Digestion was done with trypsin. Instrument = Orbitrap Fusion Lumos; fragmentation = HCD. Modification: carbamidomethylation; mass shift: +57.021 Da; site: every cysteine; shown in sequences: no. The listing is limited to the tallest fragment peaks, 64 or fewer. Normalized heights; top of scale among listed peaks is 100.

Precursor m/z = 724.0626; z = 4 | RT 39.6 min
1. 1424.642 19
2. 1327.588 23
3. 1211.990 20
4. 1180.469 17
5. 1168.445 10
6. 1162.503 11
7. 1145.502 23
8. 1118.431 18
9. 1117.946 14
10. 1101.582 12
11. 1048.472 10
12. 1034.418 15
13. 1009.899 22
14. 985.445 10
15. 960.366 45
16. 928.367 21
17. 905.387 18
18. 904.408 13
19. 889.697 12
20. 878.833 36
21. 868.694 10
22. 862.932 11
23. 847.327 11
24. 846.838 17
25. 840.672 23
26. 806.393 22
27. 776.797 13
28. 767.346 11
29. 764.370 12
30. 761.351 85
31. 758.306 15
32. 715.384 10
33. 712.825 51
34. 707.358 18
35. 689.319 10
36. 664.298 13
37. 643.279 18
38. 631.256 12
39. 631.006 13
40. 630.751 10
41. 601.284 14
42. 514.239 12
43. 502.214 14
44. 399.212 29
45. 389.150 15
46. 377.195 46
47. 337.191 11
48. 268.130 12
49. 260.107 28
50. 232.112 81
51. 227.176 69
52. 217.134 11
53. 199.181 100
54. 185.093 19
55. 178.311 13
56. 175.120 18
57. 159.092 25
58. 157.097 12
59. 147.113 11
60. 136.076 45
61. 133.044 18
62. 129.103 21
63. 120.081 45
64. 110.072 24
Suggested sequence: IIFPSTSEVYGM(+15.99)CDDKEFDEDHSR
Confidence: high, 99%
Runners-up: nothing close
PTMs: oxidation on M12
Molecular formula: C123H181N31O46S2
Precursor mass error: -0.2 ppm
Intensity explained: 52%
Cleavages seen: 17 of 23
Neutral mass: 2892.221 Da
Order not shown by the fragments: S7-E8, G11-M12, C13-D15, H22-S23
Peak annotations: 110.072 -> Imm-H; 120.081 -> Imm-F; 133.044 -> Imm-C(cam); 136.076 -> Imm-Y; 157.097 -> internal PS-CO; 175.120 -> y1+; 185.093 -> internal PS; 199.181 -> a2+; 227.176 -> b2+; 399.212 -> y3+; 502.214 -> internal PSTSE; 514.239 -> y4+; 601.284 -> internal PSTSEV; 643.279 -> y5+; 758.306 -> y6+; 776.797 -> y12++; 840.672 -> y21+++; 846.838 -> y14-CH4SO++; 878.833 -> y14++; 889.697 -> y22+++; 905.387 -> y7+; 928.367 -> y15-CH4SO++; 960.366 -> y15++; 1009.899 -> y16++; 1034.418 -> y8+; 1117.946 -> y18++; 1145.502 -> y9-NH3+; 1162.503 -> y9+; 1168.445 -> y19++; 1211.990 -> y20++